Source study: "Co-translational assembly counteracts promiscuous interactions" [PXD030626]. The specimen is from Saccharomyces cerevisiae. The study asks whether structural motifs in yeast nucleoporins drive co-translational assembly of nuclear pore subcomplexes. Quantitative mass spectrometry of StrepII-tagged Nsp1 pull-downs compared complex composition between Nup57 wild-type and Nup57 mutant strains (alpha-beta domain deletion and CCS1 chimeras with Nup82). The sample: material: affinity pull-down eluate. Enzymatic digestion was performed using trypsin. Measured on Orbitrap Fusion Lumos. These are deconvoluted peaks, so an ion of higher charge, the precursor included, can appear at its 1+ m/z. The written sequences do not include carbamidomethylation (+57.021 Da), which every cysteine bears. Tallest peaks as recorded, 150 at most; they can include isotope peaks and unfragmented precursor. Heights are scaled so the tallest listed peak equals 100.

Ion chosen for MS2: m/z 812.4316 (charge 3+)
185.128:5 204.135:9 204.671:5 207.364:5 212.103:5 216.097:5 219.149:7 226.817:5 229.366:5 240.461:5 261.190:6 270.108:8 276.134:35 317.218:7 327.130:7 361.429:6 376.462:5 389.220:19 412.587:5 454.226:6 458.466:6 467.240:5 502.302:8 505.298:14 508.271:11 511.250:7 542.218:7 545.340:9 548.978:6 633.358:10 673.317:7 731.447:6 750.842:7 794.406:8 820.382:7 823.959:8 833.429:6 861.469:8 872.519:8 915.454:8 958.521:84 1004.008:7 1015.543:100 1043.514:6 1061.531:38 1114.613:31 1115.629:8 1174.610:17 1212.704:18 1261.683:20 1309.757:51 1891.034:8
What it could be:
  FQILSQDTQIFVGPDIQSTIGK, near certain
Mods: none
Elemental formula: C110H175N27O35
Error: -0.6 ppm
Explained intensity: 62%
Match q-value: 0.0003
Protein match: Intermembrane lipid transfer protein VPS13 (VPS13, Q07878)
Residues: 759-780
Peaks accounted for: 204.135 is y2 | 216.097 is internal SQ | 270.108 is internal GPD | 276.134 is b2 | 317.218 is y3 | 389.220 is b3 | 502.302 is b4 | 505.298 is y5 | 508.271 is y10++ | 633.358 is y6 | 861.469 is y8 | 915.454 is b8-H2O | 958.521 is y9 | 1015.543 is y10 | 1043.514 is b9-H2O | 1061.531 is b9 | 1114.613 is y11 | 1174.610 is b10 | 1261.683 is y12